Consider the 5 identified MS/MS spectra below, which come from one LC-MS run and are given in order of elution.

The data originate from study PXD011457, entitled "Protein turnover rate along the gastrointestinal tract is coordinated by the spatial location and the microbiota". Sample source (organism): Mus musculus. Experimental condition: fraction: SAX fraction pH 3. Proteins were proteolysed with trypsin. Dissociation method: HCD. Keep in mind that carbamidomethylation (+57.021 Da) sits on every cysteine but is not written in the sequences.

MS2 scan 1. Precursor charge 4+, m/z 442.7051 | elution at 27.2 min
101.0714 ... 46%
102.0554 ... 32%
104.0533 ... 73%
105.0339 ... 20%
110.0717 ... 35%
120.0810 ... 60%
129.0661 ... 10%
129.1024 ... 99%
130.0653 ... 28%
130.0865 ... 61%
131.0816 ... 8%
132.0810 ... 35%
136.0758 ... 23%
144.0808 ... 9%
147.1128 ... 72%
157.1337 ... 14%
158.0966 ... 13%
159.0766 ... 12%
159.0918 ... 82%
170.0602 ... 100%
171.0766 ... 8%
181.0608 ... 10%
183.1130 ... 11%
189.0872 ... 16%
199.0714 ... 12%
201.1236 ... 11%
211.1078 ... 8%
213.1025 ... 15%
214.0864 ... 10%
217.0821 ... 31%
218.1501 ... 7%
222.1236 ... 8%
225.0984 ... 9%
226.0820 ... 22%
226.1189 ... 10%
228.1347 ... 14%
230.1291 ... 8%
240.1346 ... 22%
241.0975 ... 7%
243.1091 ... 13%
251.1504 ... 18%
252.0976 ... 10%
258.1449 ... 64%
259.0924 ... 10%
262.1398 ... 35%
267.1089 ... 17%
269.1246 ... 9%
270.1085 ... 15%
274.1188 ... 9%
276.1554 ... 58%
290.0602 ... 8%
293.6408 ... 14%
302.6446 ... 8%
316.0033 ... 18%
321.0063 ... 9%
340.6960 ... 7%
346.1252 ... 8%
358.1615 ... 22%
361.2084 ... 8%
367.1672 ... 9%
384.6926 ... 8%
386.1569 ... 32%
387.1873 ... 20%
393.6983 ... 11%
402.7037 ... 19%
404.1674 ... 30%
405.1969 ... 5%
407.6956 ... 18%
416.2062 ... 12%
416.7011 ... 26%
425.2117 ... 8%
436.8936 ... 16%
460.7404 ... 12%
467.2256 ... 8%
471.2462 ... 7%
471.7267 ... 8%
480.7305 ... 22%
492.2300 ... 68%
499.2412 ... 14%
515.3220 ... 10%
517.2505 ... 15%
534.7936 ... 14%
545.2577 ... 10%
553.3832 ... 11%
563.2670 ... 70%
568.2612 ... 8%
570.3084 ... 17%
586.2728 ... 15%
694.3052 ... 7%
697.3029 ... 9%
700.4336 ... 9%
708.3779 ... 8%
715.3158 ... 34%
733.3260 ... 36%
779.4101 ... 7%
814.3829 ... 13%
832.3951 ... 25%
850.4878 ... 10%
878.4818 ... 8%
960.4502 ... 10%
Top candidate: EHHLSEVQNMASEEK
Conf.: almost certain
Elemental formula: C72H114N22O28S; Calculated mass: 1766.7894 Da; Precursor error: +1.1 ppm
Annotation: immonium Q = 101.0714, a1 = 102.0554, immonium M = 104.0533, immonium H = 110.0717, y1-18 = 129.1024, y1-17 = 130.0865, int. AS-28 = 131.0816, y1 = 147.1128, int. AS = 159.0766, int. LS-18 = 183.1130, int. SE-28 = 189.0872, int. SE-18 = 199.0714, int. LS = 201.1236, int. SE = 217.0821, int. VQ = 228.1347, int. QN = 243.1091, int. HL = 251.1504, y2-18 = 258.1449, int. EE = 259.0924, b2 = 267.1089, y2 = 276.1554, b5-18^2 = 293.6408, b5^2 = 302.6446, int. SEE = 346.1252, b6-18^2 = 358.1615, b6^2 = 367.1672, b3-18 = 386.1569, y3-18 = 387.1873, b3 = 404.1674, y3 = 405.1969, b7-18^2 = 407.6956, b7^2 = 416.7011, int. HLSE = 467.2256, b8-18^2 = 471.7267, b8^2 = 480.7305, y4 = 492.2300, b4-18 = 499.2412, b4 = 517.2505, y5-18 = 545.2577, y5 = 563.2670, b5-18 = 586.2728, y6 = 694.3052, b6-18 = 715.3158, b6 = 733.3260, b7-18 = 814.3829, b7 = 832.3951, b8 = 960.4502

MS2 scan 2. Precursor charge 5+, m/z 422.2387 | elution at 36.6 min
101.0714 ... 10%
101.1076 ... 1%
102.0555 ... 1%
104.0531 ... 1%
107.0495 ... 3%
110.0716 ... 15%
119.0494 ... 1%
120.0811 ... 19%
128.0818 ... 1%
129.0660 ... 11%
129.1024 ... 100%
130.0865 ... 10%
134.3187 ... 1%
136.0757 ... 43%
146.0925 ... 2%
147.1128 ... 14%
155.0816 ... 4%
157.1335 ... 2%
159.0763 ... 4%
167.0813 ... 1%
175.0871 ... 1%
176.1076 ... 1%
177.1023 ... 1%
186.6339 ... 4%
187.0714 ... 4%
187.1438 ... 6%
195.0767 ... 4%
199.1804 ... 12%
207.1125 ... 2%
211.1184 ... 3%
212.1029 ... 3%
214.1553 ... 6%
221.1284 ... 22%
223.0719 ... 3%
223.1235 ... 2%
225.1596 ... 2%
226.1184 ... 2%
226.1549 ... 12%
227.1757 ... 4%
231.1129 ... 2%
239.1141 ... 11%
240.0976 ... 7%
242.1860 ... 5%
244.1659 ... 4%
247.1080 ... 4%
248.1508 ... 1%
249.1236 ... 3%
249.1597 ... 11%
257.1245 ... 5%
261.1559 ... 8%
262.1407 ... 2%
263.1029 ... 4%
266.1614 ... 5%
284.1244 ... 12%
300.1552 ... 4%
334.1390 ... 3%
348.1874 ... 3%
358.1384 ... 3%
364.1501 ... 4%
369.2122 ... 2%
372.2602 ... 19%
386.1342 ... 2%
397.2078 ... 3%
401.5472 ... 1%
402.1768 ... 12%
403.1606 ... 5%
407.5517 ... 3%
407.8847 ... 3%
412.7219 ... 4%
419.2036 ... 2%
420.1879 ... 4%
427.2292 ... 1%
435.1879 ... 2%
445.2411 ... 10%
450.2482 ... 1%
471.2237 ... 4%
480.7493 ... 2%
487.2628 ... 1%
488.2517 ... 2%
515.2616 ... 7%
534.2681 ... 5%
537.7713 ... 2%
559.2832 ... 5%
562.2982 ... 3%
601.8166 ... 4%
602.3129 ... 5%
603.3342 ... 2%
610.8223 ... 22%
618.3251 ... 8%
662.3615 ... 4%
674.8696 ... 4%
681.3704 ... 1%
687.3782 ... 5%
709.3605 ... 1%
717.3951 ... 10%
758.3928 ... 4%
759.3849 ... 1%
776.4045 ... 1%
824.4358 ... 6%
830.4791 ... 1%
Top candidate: QQYIILKPGEIHKNPSNK
Conf.: almost certain
Elemental formula: C95H155N27O27; Calculated mass: 2106.1586 Da; Precursor error: -0.7 ppm
Annotation: a1 = 101.0714, immonium K = 101.1076, immonium E = 102.0555, immonium H = 110.0716, y1-18 = 129.1024, y1-17 = 130.0865, immonium Y = 136.0757, y1 = 147.1128, y4^2 = 223.1235, b2-18 = 239.1141, b2-17 = 240.0976, b2 = 257.1245, y2 = 261.1559, int. PGE = 284.1244, int. GEI = 300.1552, y3 = 348.1874, int. PGEI = 397.2078, b3-18 = 402.1768, b3-17 = 403.1606, y11^3 = 407.5517, y11^3 iso1 = 407.8847, y7^2 = 412.7219, b3 = 420.1879, y4-18 = 427.2292, y4 = 445.2411, y12^3 = 450.2482, b4-18 = 515.2616, int. PGEIH = 534.2681, y5 = 559.2832, y10^2 = 562.2982, y11-18^2 = 601.8166, y11-17^2 = 602.3129, y11^2 = 610.8223, int. PGEIHK = 662.3615, y12^2 = 674.8696, y6 = 687.3782, y7 = 824.4358

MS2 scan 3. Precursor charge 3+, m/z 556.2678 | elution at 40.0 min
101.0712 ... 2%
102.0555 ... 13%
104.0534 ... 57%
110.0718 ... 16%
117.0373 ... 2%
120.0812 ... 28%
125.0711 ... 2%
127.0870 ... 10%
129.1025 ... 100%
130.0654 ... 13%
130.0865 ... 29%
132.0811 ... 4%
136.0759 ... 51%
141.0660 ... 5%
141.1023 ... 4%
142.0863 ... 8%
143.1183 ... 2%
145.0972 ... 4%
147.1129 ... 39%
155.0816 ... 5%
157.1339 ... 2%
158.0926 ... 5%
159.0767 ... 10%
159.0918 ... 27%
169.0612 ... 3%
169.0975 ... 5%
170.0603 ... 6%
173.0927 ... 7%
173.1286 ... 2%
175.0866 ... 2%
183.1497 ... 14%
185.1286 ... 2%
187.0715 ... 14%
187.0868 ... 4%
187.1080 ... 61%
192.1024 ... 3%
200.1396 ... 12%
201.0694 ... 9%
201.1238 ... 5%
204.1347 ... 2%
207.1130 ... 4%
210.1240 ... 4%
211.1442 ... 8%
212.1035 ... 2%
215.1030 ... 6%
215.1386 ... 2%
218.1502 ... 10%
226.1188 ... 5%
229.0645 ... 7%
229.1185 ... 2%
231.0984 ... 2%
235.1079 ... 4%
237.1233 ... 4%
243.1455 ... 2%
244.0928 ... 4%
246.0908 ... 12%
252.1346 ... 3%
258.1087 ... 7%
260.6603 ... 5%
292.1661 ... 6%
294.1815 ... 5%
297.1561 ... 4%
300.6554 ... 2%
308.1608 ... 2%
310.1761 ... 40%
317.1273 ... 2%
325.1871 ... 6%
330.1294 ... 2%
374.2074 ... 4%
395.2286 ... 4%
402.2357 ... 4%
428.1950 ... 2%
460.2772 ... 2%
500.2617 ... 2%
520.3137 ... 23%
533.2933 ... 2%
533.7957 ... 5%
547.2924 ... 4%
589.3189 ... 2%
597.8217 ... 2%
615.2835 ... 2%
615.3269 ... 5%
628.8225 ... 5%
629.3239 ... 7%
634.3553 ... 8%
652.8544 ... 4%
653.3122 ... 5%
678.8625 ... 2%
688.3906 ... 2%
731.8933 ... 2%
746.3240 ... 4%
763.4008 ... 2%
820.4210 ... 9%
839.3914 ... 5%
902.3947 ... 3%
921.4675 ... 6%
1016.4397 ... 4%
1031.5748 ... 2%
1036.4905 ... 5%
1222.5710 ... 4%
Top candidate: MNAKWDTGENPIYK
Conf.: almost certain
Elemental formula: C74H111N19O23S; Calculated mass: 1665.7821 Da; Precursor error: -0.3 ppm
Annotation: immonium E = 102.0555, immonium M = 104.0534, y1-18 = 129.1025, y1-17 = 130.0865, immonium Y = 136.0759, y1 = 147.1129, immonium W = 159.0918, b2-17 = 229.0645, b2 = 246.0908, y4^2 = 260.6603, y2-18 = 292.1661, y2 = 310.1761, b3 = 317.1273, int. NPI = 325.1871, int. PIY = 374.2074, b4-17 = 428.1950, int. NAKW = 500.2617, y4 = 520.3137, y5 = 634.3553, b6 = 746.3240, y6 = 763.4008, y7 = 820.4210, y8 = 921.4675, y9 = 1036.4905, y10 = 1222.5710

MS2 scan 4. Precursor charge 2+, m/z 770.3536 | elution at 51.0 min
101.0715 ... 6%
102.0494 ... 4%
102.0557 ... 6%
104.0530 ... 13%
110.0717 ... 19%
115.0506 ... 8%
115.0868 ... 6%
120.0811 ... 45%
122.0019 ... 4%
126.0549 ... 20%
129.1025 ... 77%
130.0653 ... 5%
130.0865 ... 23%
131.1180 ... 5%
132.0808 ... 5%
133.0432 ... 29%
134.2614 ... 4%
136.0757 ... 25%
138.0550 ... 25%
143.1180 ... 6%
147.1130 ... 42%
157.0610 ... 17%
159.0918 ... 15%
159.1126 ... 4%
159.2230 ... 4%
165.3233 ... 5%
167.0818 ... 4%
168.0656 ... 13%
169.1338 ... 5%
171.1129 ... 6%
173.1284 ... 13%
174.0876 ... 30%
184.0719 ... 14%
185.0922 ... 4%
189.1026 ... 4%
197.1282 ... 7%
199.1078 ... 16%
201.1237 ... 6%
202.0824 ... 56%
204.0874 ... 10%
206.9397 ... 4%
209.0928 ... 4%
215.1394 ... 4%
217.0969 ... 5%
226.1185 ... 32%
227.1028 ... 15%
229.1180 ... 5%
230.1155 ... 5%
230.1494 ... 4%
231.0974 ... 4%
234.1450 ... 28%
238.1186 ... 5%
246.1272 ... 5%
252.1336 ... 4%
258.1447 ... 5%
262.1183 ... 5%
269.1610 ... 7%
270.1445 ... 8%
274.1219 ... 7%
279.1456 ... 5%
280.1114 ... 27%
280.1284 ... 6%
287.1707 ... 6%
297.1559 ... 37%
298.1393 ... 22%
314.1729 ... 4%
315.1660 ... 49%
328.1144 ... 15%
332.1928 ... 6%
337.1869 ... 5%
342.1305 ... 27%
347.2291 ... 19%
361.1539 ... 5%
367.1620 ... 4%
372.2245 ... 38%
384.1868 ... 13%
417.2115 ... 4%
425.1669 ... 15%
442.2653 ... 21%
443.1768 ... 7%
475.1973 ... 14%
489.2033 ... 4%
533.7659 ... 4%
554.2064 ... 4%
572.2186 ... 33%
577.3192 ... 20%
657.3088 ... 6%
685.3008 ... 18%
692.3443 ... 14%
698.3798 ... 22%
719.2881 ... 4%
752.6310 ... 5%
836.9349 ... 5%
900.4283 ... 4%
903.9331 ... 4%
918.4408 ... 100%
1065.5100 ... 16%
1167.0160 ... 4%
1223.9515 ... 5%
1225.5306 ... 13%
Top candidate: NSLCFPEDTEISK
Conf.: almost certain
Elemental formula: C65H102N16O25S; Calculated mass: 1538.6923 Da; Precursor error: +0.2 ppm
Annotation: immonium E = 102.0557, immonium F = 120.0811, y1-18 = 129.1025, y1-17 = 130.0865, immonium C(cam) = 133.0432, y1 = 147.1130, a2 = 174.0876, b2-18 = 184.0719, b2 = 202.0824, y2 = 234.1450, a3 = 287.1707, b3-18 = 297.1559, b3-17 = 298.1393, b3 = 315.1660, int. PED = 342.1305, y3 = 347.2291, int. SLC = 361.1539, int. PEDT = 443.1768, b4 = 475.1973, int. PEDTE = 572.2186, y5 = 577.3192, int. PEDTEI = 685.3008, y6 = 692.3443, y8-18 = 900.4283, y8 = 918.4408, y9 = 1065.5100, y10 = 1225.5306

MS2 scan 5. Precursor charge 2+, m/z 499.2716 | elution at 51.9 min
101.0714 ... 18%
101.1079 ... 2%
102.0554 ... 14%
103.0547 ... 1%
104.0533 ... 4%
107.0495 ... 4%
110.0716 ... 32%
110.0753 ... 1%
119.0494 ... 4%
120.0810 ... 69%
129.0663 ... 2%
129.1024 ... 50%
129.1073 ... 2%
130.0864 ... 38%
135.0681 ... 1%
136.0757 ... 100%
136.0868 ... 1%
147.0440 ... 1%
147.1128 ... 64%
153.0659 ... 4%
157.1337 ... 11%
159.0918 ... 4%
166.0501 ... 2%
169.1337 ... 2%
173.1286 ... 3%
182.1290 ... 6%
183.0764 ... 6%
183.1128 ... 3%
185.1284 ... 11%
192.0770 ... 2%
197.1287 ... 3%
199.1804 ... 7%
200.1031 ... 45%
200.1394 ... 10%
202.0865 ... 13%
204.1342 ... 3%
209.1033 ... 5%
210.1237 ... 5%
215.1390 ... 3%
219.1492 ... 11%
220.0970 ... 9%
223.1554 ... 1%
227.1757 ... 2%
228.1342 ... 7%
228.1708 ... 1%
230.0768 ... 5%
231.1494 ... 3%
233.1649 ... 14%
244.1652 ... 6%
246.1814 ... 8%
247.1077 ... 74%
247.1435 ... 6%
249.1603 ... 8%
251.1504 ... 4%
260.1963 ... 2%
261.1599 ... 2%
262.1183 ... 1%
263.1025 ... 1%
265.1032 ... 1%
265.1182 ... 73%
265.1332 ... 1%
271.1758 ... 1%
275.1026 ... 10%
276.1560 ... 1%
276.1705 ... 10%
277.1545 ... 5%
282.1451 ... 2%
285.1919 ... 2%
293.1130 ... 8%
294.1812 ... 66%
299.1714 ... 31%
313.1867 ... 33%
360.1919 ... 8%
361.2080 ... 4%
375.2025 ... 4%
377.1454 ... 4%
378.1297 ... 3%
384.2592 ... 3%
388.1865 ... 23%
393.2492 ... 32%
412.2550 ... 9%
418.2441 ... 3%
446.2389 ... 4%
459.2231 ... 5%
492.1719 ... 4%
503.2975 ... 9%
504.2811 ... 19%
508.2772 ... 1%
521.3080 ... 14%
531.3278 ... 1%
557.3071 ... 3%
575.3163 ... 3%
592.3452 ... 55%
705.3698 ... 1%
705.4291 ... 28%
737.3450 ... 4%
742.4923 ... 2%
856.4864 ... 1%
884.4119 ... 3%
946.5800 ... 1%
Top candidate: EYLAQVFK
Conf.: almost certain
Elemental formula: C48H72N10O13; Calculated mass: 996.5280 Da; Precursor error: +0.6 ppm
Annotation: immonium Q = 101.0714, immonium K = 101.1079, a1 = 102.0554, immonium F = 120.0810, y1-18 = 129.1024, y1-17 = 130.0864, immonium Y = 136.0757, y1 = 147.1128, int. LA-28 = 157.1337, int. LA = 185.1284, int. AQ = 200.1031, int. QV-28 = 200.1394, int. VF-28 = 219.1492, int. QV = 228.1342, int. VF = 247.1435, y4^2 = 261.1599, a2 = 265.1182, b2-18 = 275.1026, y2-18 = 276.1705, y2-17 = 277.1545, b2 = 293.1130, y2 = 294.1812, int. AQV = 299.1714, int. LAQ = 313.1867, int. QVF = 375.2025, b3-18 = 388.1865, y3 = 393.2492, int. LAQV = 412.2550, int. AQVF = 446.2389, b4-18 = 459.2231, y4-18 = 503.2975, y4-17 = 504.2811, y4 = 521.3080, y5-17 = 575.3163, y5 = 592.3452, y6 = 705.4291